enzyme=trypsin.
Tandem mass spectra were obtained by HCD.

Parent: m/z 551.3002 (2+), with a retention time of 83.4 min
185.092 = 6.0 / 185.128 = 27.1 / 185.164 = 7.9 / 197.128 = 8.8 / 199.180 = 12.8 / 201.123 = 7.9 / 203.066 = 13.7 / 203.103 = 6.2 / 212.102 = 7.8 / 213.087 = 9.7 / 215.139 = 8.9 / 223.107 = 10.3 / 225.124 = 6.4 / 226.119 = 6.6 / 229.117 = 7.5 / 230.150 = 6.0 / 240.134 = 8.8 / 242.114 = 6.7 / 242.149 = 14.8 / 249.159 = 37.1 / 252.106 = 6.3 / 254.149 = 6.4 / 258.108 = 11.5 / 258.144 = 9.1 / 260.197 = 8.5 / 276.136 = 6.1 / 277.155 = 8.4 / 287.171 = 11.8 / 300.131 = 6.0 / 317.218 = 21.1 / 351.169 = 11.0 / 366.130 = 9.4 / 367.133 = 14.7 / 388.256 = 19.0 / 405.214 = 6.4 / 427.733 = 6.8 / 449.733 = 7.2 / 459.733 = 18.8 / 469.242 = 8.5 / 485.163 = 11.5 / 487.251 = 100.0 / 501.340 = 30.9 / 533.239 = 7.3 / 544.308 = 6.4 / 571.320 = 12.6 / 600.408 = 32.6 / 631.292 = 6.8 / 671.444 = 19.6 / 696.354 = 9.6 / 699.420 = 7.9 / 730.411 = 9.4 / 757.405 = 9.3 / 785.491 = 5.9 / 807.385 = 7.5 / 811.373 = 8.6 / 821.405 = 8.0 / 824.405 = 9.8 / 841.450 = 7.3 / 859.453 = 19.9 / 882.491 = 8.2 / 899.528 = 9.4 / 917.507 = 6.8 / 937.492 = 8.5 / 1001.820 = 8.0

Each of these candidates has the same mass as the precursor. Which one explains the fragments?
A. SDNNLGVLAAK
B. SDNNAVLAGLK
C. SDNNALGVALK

Best fit: B
Matches (b and y ions) = 5 for A, 9 for B and 6 for C.

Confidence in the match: 0.99
Fragment assignments:
203.066  b2
242.149  internal-LAG
260.197  y2
300.131  internal-NNA
317.218  y3
388.256  y4
485.163  b5-NH3
501.340  y5
600.408  y6
671.444  y7
785.491  y8
899.528  y9